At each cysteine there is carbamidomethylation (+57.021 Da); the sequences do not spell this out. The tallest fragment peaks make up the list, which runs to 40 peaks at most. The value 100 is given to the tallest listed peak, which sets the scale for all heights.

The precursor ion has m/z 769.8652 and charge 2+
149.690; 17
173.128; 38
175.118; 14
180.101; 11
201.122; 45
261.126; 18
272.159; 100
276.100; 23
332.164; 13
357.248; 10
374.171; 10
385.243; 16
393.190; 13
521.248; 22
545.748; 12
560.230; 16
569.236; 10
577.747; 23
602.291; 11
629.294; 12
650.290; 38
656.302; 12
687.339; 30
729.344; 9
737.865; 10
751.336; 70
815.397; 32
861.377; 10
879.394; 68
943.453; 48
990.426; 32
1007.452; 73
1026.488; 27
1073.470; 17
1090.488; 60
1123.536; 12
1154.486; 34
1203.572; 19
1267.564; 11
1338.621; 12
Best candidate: SLALM[Oxidation]QQTEQM[Oxidation]AR
Est. probability: 0.99
Modifications: oxidation on M5 and oxidation on M11
Theoretical neutral mass: 1537.7229 Da
Intensity explained: 84%
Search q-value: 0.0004
Precursor neutral mass: 1537.716 Da
Interpreted peaks:
| m/z | ion |
|---|---|
| 173.128 | a2 |
| 175.118 | y1 |
| 201.122 | b2 |
| 261.126 | internal LM[Oxidation] |
| 272.159 | b3 |
| 276.100 | internal M[Oxidation]Q |
| 332.164 | internal ALM[Oxidation] |
| 357.248 | a4 |
| 385.243 | b4 |
| 393.190 | y3 |
| 521.248 | y4 |
| 545.748 | y9-CH4SO++ |
| 569.236 | y9-NH3++ |
| 577.747 | y9++ |
| 650.290 | y5 |
| 687.339 | y6-CH4SO |
| 737.865 | prec-CH4SO++ |
| 751.336 | y6 |
| 815.397 | y7-CH4SO |
| 861.377 | y7-H2O |
| 879.394 | y7 |
| 943.453 | y8-CH4SO |
| 990.426 | y8-NH3 |
| 1007.452 | y8 |
| 1090.488 | y9-CH4SO |
| 1154.486 | y9 |
| 1203.572 | y10-CH4SO |
| 1267.564 | y10 |

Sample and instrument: Protease for the digest: trypsin. The spectra come from Orbitrap Fusion Lumos, and fragmentation was by HCD.